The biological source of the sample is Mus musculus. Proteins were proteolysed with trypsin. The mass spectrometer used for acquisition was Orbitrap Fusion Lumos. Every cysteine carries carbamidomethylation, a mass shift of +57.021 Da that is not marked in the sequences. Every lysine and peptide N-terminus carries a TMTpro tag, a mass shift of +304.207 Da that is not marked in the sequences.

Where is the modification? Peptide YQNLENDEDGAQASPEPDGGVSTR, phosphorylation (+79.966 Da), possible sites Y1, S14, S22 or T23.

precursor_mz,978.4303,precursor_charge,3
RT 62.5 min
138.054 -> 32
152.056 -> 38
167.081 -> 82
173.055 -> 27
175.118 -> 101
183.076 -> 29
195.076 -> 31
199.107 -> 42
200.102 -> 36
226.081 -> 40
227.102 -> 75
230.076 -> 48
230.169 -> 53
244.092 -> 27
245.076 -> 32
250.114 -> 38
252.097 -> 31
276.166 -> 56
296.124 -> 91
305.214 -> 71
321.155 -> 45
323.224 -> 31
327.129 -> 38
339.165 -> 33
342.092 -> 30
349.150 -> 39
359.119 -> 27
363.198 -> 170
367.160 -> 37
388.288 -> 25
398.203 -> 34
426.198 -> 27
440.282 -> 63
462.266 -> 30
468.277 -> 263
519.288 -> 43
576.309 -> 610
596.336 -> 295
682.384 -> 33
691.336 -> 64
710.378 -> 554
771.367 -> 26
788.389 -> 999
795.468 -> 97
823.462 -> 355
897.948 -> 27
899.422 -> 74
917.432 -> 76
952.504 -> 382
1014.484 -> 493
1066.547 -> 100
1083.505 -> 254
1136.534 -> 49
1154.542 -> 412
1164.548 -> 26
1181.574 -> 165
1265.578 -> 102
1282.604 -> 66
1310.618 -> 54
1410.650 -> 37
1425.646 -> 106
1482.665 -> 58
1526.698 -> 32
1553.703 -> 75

The site turns out to be S14: YQNLENDEDGAQAS[Phospho]PEPDGGVSTR. For y6 at 576.309, y8 at 788.389 and y10 at 1014.484, S14 gives a match and placement on S22 gives none. Take y6 at 576.309, y8 at 788.389 and y10 at 1014.484: this evidence fits S14 and not T23. Ion(s) b3 at 710.378, b4 at 823.462 and b5 at 952.504: match for S14, no match for Y1.

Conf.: 99%
Fragment assignments: 788.389 = y8, 576.309 = y6, 710.378 = b3, 1014.484 = y10, 1154.542 = y12-H3PO4, 952.504 = b5, 823.462 = b4, 596.336 = b2, 468.277 = b1, 1083.505 = y11-H3PO4, 363.198 = y3, 1181.574 = b7, 1425.646 = b9, 175.118 = y1, 1066.547 = b6, 795.468 = a4, 917.432 = y9, 1553.703 = b11, 227.102 = int PE, 899.422 = y9-H2O, 305.214 = intact tag, 1282.604 = y13-H3PO4, 691.336 = y7, 440.282 = a1, 1482.665 = b10, 276.166 = y2, 1310.618 = b8, 230.076 = int ND, 519.288 = y5, 199.107 = int PE-CO, 226.081 = int EN-H2O, 327.129 = int PDGG, 1410.650 = y15-H3PO4, 200.102 = int AQ, 682.384 = a3, 245.076 = int DE, 462.266 = y4, 426.198 = int PDGGV, 359.119 = int END, 244.092 = int EN, 173.055 = int DG, 771.367 = y8-NH3, 1164.548 = b7-NH3